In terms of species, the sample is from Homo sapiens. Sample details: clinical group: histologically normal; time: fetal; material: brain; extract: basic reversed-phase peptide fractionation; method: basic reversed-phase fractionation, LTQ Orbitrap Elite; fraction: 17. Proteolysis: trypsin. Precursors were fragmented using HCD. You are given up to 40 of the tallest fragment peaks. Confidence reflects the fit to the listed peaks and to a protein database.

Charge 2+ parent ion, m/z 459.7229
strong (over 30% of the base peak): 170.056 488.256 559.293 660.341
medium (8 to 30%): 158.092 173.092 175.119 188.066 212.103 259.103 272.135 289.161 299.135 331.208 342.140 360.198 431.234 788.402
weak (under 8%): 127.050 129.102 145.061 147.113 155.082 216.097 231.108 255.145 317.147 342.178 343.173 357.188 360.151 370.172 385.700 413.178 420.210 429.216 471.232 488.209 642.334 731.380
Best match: (+43.01)-SGATAGAAGGR (very high, 99%)
PTMs: carbamylation on the N-terminus
Calculated monoisotopic mass: 917.4315 Da
Mass error: -0.3 ppm
Cleavages seen: 9 of 10
Observed mass: 917.431 Da
Ions assigned:
* 155.08 = internal AT-H2O
* 158.09 = y1-NH3
* 170.06 = b2-H2O
* 173.09 = internal AT
* 175.12 = y1
* 188.07 = b2
* 231.11 = a3
* 259.10 = b3
* 272.14 = y3-NH3
* 289.16 = y3
* 342.14 = b4-H2O
* 343.17 = y4-NH3
* 357.19 = y9-H2O²⁺
* 360.15 = b4
* 360.20 = y4
* 385.70 = y10-H2O²⁺
* 413.18 = b5-H2O
* 431.23 = y5
* 471.23 = y6-NH3
* 488.21 = b6
* 488.26 = y6
* 559.29 = y7
* 642.33 = y8-H2O
* 660.34 = y8
* 731.38 = y9
* 788.40 = y10